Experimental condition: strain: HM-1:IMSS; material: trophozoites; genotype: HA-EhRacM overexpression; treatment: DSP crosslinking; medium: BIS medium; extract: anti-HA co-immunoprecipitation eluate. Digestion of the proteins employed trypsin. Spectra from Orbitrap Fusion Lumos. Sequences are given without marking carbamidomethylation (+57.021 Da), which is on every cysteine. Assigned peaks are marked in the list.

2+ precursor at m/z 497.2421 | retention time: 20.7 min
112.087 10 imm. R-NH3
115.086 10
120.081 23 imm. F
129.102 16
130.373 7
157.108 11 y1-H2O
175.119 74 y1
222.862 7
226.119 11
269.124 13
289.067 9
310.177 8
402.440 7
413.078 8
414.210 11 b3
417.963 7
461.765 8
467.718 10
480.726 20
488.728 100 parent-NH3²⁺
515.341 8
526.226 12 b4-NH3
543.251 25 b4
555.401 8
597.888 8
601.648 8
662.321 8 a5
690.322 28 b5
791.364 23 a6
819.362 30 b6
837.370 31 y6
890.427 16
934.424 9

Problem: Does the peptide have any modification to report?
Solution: No reportable modification.

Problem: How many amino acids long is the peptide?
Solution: 7 residues in total.

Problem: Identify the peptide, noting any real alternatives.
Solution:
  RQEEFER (very strong, 99%)